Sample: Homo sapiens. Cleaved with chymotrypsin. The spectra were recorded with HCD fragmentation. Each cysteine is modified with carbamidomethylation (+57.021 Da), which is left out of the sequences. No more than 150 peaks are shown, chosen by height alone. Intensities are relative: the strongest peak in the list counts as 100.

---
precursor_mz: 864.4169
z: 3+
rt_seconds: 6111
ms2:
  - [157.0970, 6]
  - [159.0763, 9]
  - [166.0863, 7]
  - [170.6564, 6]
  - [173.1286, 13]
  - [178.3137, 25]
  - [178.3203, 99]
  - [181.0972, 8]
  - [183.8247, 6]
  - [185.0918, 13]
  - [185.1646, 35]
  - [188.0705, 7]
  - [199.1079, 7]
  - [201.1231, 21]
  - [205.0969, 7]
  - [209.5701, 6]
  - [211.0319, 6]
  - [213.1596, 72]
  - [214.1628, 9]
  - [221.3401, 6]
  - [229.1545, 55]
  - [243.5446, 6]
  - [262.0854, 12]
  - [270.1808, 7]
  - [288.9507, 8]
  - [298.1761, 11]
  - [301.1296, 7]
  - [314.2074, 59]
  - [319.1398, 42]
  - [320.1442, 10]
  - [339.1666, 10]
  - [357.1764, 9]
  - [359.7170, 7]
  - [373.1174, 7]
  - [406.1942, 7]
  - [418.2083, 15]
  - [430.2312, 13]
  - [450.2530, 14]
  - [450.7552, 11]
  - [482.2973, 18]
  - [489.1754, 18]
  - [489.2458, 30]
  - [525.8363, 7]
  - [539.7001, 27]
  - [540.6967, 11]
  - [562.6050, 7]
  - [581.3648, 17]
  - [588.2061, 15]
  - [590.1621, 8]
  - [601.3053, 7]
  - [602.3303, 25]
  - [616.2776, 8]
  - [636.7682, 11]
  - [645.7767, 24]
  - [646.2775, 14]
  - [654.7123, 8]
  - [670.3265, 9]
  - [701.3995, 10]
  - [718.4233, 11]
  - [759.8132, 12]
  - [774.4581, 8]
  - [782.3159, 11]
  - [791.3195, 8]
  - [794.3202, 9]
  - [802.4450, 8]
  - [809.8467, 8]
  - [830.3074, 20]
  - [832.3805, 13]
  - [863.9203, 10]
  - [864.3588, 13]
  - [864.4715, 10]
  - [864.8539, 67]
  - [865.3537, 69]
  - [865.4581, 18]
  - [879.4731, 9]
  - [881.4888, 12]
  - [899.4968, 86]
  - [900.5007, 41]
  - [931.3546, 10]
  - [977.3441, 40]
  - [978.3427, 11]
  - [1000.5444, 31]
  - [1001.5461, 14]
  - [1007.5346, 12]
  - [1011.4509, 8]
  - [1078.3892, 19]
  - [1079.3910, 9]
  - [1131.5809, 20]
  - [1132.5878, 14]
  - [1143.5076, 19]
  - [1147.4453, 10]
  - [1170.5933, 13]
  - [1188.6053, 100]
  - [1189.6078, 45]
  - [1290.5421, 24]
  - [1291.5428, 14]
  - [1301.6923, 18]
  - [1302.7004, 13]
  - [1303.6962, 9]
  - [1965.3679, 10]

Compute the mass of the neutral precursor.
Using (m/z − 1.00728) × 3, the mass is 2590.229 Da.

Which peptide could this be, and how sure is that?
IVTPSGCGEQNM[Oxidation]IGMTPTVIAVHY (confidence 0.99)

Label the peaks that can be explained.
319.1398 y2+
418.2083 y3+
489.2458 y4+
602.3303 y5+
701.3995 y6+
802.4450 y7+
899.4968 y8+
450.2530 y8++
1000.5444 y9+
1131.5809 y10+
1188.6053 y11+
1301.6923 y12+
213.1596 b2+
314.2074 b3+
1143.5076 b11+
1290.5421 b12+
301.1296 y2-H2O+
881.4888 y8-H2O+
1170.5933 y11-H2O+
1011.4509 b10-H2O+
185.1646 a2+
157.0970 int PS-CO
173.1286 int VT-CO
181.0972 int TP-H2O
185.0918 int PS
199.1079 int TP
201.1231 int VT
262.0854 int NM[Oxidation]
298.1761 int VTP
482.2973 int PTVIA
581.3648 int PTVIAV
588.2061 int PSGCGE
214.1628 b2+ iso1
320.1442 y2+ iso1
450.7552 y8++ iso1
900.5007 y8+ iso1
1001.5461 y9+ iso1
1132.5878 y10+ iso1
1189.6078 y11+ iso1
1291.5428 b12+ iso1
1302.7004 y12+ iso1
1303.6962 y12+ iso2

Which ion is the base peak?
Ion: y11+. m/z: 1188.6053. Corresponds to the last 11 residues (GMTPTVIAVHY), charge 1+.